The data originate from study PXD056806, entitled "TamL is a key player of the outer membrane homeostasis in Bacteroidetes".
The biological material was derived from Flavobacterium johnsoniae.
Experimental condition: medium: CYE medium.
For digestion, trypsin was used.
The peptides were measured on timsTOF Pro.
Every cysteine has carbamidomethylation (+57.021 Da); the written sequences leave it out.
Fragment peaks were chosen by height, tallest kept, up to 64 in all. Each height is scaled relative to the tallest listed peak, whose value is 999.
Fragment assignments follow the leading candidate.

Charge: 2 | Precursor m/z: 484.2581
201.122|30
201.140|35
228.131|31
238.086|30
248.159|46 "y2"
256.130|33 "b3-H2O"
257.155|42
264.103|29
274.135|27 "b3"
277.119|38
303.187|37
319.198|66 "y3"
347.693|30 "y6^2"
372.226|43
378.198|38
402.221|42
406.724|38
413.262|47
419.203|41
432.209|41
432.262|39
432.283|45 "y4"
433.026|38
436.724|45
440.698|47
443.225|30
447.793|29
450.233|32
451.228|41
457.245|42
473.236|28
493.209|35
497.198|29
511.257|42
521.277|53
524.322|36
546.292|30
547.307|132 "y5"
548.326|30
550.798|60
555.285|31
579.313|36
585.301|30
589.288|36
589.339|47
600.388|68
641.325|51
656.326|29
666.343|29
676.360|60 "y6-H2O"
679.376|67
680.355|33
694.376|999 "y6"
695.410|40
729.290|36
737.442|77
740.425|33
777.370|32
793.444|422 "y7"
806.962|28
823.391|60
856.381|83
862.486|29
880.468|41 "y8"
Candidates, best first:
1) SSVFDIATK, 99%
Modified residues: none; Cleavages seen: 7 of 8; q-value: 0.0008; Species: Flavobacterium johnsoniae; Observed mass: 966.502 Da; Specificity: one end was not made by the enzyme